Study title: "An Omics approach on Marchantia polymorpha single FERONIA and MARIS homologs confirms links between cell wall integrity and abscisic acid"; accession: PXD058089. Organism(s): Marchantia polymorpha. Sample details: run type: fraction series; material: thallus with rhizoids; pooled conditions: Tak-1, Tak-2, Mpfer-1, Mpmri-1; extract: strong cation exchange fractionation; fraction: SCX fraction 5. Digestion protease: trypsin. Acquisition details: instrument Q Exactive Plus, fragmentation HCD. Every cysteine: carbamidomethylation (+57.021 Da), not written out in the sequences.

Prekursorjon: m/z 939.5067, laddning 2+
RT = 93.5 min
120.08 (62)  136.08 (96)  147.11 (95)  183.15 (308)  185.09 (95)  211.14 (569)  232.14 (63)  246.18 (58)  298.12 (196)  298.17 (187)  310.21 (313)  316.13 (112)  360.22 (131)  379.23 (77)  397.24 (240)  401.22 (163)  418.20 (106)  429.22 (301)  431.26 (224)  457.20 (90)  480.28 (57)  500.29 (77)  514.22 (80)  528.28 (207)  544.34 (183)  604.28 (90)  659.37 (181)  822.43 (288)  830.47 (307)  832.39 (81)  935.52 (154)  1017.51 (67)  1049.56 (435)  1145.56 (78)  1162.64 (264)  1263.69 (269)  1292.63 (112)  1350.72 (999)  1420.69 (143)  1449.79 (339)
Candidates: {"MSPLVSTLNLYDIANVK": "99%"}
Modifications: none; Molecular formula: C84H140N20O26S; Calculated monoisotopic mass: 1876.9968 Da; Bond coverage: 15 of 16; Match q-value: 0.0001; Precursor neutral mass: 1876.999 Da
Fragment matches:
immonium Y: 136.08
y1: 147.11
internal-PL-28: 183.15
internal-SP: 185.09
internal-PL: 211.14
y2: 246.18
b3-18: 298.12
internal-SPL: 298.17
internal-PLV: 310.21
b3: 316.13
y3: 360.22
internal-SPLV: 397.24
a4: 401.22
b4: 429.22
y4: 431.26
a5: 500.29
b5: 528.28
y5: 544.34
y6: 659.37
y7: 822.43
y15(2+): 830.47
y8: 935.52
y9: 1049.56
y10: 1162.64
y11: 1263.69
y12: 1350.72
y13: 1449.79